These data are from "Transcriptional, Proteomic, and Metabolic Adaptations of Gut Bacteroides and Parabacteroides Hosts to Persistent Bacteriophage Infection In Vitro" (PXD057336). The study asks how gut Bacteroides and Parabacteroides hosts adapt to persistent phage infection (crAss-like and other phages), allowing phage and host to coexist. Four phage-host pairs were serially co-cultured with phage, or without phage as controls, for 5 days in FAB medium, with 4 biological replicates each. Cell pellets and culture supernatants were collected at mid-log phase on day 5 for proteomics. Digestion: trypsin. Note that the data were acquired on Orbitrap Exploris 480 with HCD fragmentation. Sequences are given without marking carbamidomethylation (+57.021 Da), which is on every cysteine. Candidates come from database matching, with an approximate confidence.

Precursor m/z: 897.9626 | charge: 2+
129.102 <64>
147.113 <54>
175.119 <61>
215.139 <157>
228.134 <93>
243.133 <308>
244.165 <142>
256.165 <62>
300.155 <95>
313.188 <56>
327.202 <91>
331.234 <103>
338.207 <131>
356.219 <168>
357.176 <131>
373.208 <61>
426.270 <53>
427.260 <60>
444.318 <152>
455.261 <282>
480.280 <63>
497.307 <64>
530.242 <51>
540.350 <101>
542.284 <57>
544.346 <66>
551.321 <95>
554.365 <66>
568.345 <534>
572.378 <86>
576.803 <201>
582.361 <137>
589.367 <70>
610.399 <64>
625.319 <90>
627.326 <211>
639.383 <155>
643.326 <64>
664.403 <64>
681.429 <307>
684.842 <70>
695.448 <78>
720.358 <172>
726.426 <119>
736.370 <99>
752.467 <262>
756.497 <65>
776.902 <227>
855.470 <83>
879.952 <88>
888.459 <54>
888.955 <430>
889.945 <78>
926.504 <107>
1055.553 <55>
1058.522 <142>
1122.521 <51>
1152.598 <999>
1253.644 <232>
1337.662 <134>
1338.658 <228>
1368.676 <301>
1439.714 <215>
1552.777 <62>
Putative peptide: ELLADTPEAEHSLLTR [99%]
Modifications: none | Elemental formula: C77H127N21O28 | Mass error: -2.9 ppm | Matched intensity: 51% | Cleavages seen: 11 of 15 | Stretches of unproven order: E1-L2, S12-T15
Matched peaks:
175.119 y1
215.139 a2
243.133 b2
300.155 internal-LAD
338.207 b3-18
356.219 b3
427.260 b4
542.284 b5
576.803 y10^2
589.367 y5
625.319 b6-18
627.326 y11^2
643.326 b6
684.842 y12^2
720.358 y13^2
726.426 y6
776.902 y14^2
855.470 y7
888.955 prec-18^2
926.504 y8
1055.553 y9
1152.598 y10
1253.644 y11
1368.676 y12
1439.714 y13
1552.777 y14